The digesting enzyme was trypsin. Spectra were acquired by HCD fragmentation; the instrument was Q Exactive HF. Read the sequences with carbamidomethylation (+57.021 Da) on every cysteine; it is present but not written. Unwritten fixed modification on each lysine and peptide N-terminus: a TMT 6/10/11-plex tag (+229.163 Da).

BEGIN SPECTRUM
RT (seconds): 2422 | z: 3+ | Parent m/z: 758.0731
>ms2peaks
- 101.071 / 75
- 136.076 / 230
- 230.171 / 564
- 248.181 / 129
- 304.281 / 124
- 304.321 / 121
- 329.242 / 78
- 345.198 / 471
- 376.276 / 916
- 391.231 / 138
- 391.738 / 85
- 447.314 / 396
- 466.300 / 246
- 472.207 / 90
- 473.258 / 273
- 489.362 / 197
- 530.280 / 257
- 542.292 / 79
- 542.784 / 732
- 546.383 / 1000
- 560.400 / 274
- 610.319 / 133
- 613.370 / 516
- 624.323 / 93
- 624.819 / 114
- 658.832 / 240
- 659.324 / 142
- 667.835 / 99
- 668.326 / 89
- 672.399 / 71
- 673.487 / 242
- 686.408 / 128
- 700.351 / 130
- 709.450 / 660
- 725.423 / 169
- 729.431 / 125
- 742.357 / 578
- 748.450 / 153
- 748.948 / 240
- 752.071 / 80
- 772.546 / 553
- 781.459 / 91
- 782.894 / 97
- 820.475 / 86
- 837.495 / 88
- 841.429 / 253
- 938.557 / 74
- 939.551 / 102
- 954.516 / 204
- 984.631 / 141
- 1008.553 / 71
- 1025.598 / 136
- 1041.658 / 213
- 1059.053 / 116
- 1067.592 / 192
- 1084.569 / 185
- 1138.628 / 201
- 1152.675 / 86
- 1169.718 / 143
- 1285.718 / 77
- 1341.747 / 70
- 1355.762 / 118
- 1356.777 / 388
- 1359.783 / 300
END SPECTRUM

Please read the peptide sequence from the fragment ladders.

The precursor, m/z 758.0731 with charge state 3+, has neutral mass 2271.197 Da.

y-ion ladder, read starting at the C-terminus, from H2O plus a proton (19.018):
y1 376.276: +357.258 = K(+229.16)
y2 489.362: +113.086 = L/I
y3 546.383: +57.021 = G
y4 709.450: +163.067 = Y
y5 837.495: +128.045 = Q
y6 938.557: +101.062 = T
y7 1025.598: +87.041 = S
What remains between the final y ion and the whole peptide (MH+)? 1246.61 = a gap, not read here

b series, read from the N-terminus, beginning at a proton (1.007):
b1 329.242: +328.235 = V with the terminal +229.16
b2 466.300: +137.058 = H
b3 613.370: +147.070 = F
b5 781.459: +168.089 = a gap that fits A + P (order open)
b? 1084.569: +303.110 = a gap, not read here

Given the precursor mass, the b ion at 1084.569 and the y ion at 1025.598 break bonds that are 163.05 apart: Y

These singly charged ions give only part of the sequence: VHF<gap 168.089><gap 303.110>YSTQYGLK. I and L are not distinguished.

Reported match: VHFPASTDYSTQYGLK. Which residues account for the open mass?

168.089 = PA (calculated 168.090)
303.110 = STD (calculated 303.107)
Calculated mass 2271.194 Da; observed 2271.197 Da.

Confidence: 99%
What each peak is: 101.07 Imm-Q; 136.08 Imm-Y; 230.17 intact tag; 329.24 b1; 376.28 y1; 391.23 b5²⁺; 466.30 b2; 472.21 int PASTD; 489.36 y2; 542.78 b8²⁺; 546.38 y3; 613.37 b3; 624.32 b9²⁺; 624.82 b9²⁺+i; 658.83 b10-H2O²⁺; 667.84 b10²⁺; 709.45 y4; 752.07 precursor-H2O³⁺; 781.46 b5; 820.48 y5-NH3; 837.50 y5; 938.56 y6; 1008.55 y7-NH3; 1025.60 y7; 1084.57 b8
Probably co-isolated: DQGPDVLLAK (2+, m/z 757.46): 447.31 y2; 473.26 b2; 530.28 b3; 560.40 y3; 673.49 y4; 742.36 b5; 841.43 b6; 954.52 b7; 984.63 y7; 1041.66 y8; 1067.59 b8; 1169.72 y9